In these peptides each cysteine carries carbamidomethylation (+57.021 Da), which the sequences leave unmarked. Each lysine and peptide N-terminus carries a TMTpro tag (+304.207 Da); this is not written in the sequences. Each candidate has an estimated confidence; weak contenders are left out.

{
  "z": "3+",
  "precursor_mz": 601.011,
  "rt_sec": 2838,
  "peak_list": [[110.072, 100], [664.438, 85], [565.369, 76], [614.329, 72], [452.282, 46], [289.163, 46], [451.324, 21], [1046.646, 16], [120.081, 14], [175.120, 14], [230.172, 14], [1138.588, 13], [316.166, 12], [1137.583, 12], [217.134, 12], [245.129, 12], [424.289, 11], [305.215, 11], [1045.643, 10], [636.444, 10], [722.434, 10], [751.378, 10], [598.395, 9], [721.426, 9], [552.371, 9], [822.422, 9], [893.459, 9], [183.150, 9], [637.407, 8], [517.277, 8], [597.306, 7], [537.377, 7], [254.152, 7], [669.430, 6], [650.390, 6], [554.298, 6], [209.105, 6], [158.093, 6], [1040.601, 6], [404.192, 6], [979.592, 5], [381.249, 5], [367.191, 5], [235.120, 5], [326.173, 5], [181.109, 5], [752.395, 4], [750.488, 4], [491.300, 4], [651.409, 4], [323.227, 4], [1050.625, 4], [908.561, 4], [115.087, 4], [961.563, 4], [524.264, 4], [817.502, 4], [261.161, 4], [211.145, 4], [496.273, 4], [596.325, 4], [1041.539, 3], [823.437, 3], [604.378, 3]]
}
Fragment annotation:
110.072  H immonium
120.081  F immonium
158.093  y1-NH3+
175.120  y1+
181.109  internal-AH-CO
183.150  internal-PL-CO
209.105  internal-AH
211.145  internal-PL
217.134  internal-PF-CO
235.120  internal-HP
245.129  internal-PF
289.163  y3+
305.215  whole tag
316.166  internal-PFA
326.173  internal-PLD
367.191  y7-H2O++
404.192  y4+
424.289  a1+
452.282  b1+
517.277  y5+
524.264  internal-PFAAH
537.377  a2+
565.369  b2+
596.325  y6-H2O+
597.306  y6-NH3+
614.329  y6+
636.444  a3+
664.438  b3+
751.378  y7+
822.422  y8+
893.459  y9+
908.561  b5+
979.592  b6+
1050.625  b7+
1137.583  y11+
1138.588  y11+ M+1
Peptide candidates:
* FLVPFAAHPLDGGR | 99%
Mods: only the fixed ones
Molecular formula: C79[13C]7H130N20[15N]2O20
Monoisotopic mass: 1800.0007 Da
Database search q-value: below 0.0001
Neutral mass: 1800.011 Da

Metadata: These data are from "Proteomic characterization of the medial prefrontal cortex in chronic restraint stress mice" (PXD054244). The biological material was derived from Mus musculus. Conditions of this sample: material: medial prefrontal cortex. The protein sample was treated with trypsin for digestion. Instrument for these spectra: Orbitrap Fusion Lumos.